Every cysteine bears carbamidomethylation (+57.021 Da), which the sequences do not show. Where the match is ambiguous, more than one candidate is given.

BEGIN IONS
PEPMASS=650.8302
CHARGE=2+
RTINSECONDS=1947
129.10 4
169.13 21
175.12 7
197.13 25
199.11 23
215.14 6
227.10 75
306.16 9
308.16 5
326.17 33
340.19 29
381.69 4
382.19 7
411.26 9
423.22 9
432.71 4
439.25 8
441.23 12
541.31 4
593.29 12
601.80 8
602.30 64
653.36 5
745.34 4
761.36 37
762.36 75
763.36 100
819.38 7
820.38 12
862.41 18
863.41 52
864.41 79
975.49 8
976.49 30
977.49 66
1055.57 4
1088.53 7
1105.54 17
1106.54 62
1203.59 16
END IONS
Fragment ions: y_1 +R 175.12 | y_2 +M 306.16 | y_6 761.36 | y_7 +T 862.41 | y_8 +I 975.49 | b_2 +VP 197.13 | b_3 +E 326.17 | b_4 +I 439.25 | b_3-H2O 308.16 | b_9-H2O 977.49 | a_2 169.13 | a_4 411.26 | PEI internal 340.19 | PEIT internal 441.23
Candidate peptides: {"VPEITPTQEMR": "high"}
Modifications: none
Theoretical neutral mass: 1299.6493 Da
Mass error: -2.6 ppm
Matched intensity: 29%
Cleavages seen: 6 of 10
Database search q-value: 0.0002
Precursor neutral mass: 1299.646 Da

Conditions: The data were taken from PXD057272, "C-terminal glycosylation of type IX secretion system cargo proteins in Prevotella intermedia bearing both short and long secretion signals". This sample is of Prevotella intermedia ATCC 25611 = DSM 20706 origin. Digest: trypsin. Acquisition details: instrument Orbitrap Fusion Lumos, fragmentation HCD.